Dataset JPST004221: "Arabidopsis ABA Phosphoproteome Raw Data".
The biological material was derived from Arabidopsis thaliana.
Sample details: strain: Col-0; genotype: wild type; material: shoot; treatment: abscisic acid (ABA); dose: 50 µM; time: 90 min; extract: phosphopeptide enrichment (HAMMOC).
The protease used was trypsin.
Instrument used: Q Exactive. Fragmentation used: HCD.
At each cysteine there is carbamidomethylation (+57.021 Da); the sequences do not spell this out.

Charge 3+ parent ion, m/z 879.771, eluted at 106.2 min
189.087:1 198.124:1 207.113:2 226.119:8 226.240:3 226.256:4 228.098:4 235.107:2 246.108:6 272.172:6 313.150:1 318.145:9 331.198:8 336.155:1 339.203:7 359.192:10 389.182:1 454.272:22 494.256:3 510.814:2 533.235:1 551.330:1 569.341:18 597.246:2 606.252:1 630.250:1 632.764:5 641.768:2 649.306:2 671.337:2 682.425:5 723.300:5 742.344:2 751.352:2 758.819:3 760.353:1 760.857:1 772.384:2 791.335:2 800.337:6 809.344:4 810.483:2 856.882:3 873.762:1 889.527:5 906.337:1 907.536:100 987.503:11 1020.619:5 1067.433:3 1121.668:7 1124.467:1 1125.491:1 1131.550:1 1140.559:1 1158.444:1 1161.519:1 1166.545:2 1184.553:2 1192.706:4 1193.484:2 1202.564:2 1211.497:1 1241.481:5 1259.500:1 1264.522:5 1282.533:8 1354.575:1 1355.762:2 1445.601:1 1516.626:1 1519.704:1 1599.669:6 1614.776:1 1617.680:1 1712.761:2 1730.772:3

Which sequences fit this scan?
TSGLPSQTS(ph)GAGSAYATLPQLPLSPR - probable, 95%

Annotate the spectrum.
y2 = 272.172; y5 = 569.341; y6 = 682.425; y7 = 810.483; y8 = 907.536; y8²⁺ = 454.272; y9 = 1020.619; y9²⁺ = 510.814; y10 = 1121.668; y11 = 1192.706; y12 = 1355.762; b2 = 189.087; b3 = 246.108; b4 = 359.192; b7 = 671.337; b8 = 772.384; b11 = 1067.433; b12 = 1124.467; b13 = 1211.497; b14 = 1282.533; b15 = 1445.601; b16 = 1516.626; b17 = 1617.680; b18 = 1730.772; y5-H2O = 551.330; y8-H2O = 889.527; y22-NH3²⁺ = 1131.550; b3-H2O = 228.098; b13-H2O = 1193.484; b14-H3PO4 = 1184.553; b14-H2O = 1264.522; b17-H3PO4 = 1519.704; b17-H2O = 1599.669; b18-H2O = 1712.761; a4 = 331.198; prec-H2O³⁺ = 873.762; internal PQ-CO = 198.124; internal AY-CO = 207.113; internal PQ = 226.119; internal AY = 235.107; internal PSQ = 313.150; internal YAT-H2O = 318.145; internal YAT = 336.155; internal LPQ = 339.203

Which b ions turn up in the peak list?
b2, b3, b4, b7, b8, b11, b12, b13, b14, b15, b16, b17 and b18.

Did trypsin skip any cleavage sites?
It has none.

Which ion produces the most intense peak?
Assignment for m/z 907.536: y8, i.e. the last 8 residues (PQLPLSPR), charge 1+.

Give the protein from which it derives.
Enhancer of mRNA-decapping protein 4 (VCS, Q9LTT8), residues 637 to 662; the same sequence is also encoded elsewhere (other genes: 3).